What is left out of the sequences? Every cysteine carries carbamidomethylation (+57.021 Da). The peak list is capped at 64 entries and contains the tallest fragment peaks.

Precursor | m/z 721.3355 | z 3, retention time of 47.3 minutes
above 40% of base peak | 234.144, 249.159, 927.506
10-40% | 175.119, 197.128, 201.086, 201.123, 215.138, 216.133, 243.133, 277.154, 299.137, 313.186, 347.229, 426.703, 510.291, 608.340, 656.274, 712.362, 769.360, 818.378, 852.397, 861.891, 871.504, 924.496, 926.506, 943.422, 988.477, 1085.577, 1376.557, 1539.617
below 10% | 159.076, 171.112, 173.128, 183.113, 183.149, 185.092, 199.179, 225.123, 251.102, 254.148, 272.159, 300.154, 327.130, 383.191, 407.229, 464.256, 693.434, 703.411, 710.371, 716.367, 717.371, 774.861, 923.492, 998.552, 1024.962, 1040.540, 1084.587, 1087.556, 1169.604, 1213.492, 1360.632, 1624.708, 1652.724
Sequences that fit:
* IYYSSSTGNTEQVAEYISK with a sodium ion in place of a proton (+21.982 Da) (unlocalised) (high)
Precursor neutral mass: 2160.985 Da
Annotated peaks: 216.13 = y2-H2O, 234.14 = y2, 249.16 = a2, 277.15 = b2, 300.15 = int. VAE, 347.23 = y3, 510.29 = y4, 710.37 = y6, 774.86 = y14 2+, 818.38 = y15 2+, 861.89 = y16 2+, 943.42 = y17 2+, 1024.96 = y18 2+, 1360.63 = y12

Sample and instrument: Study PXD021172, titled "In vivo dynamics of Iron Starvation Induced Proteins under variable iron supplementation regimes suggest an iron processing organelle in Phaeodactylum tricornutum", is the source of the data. Sample origin: Phaeodactylum tricornutum. Experimental condition: material: cells. Digested with trypsin. The mass spectrometer used for acquisition was Q Exactive Plus.